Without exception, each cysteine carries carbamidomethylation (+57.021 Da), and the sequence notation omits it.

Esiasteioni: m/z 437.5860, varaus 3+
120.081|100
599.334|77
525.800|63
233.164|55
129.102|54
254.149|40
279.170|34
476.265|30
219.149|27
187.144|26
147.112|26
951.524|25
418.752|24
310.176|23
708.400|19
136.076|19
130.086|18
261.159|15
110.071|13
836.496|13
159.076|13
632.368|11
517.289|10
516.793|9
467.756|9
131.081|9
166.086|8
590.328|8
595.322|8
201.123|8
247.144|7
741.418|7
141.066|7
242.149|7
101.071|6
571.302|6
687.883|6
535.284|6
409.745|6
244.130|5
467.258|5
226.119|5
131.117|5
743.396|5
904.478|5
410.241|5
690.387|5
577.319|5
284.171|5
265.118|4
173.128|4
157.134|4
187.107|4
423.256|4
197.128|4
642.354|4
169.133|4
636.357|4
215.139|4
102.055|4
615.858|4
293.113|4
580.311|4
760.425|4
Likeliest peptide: LFVDKIREYK
Estimated probability: 99%
Also possible: none in contention
Modifications: none
Calculated monoisotopic mass: 1309.7394 Da
Error: -2.5 ppm
Bonds covered: 8 of 9
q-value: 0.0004
Taxon: Homo sapiens
Peak identities: {"102.055": "immonium E", "120.081": "immonium F", "129.102": "y1-H2O", "130.086": "y1-NH3", "136.076": "immonium Y", "147.112": "y1", "219.149": "FV-CO internal", "233.164": "a2", "244.130": "DK internal", "247.144": "FV internal", "261.159": "b2", "265.118": "EY-CO internal", "293.113": "EY internal", "310.176": "y2", "409.745": "y6-H2O(2+)", "410.241": "y6-NH3(2+)", "418.752": "y6(2+)", "467.258": "y7-H2O(2+)", "467.756": "y7-NH3(2+)", "476.265": "y7(2+)", "516.793": "y8-H2O(2+)", "517.289": "y8-NH3(2+)", "525.800": "y8(2+)", "590.328": "y9-H2O(2+)", "595.322": "y4", "599.334": "y9(2+)", "690.387": "y5-H2O", "708.400": "y5", "836.496": "y6", "951.524": "y7"}

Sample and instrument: The biological material was derived from Homo sapiens. The sample: material: brain; extract: sarkosyl-insoluble fraction; method: label-free LC-MS/MS, Q Exactive Plus. Proteolysis: trypsin. Fragmentation technique: HCD.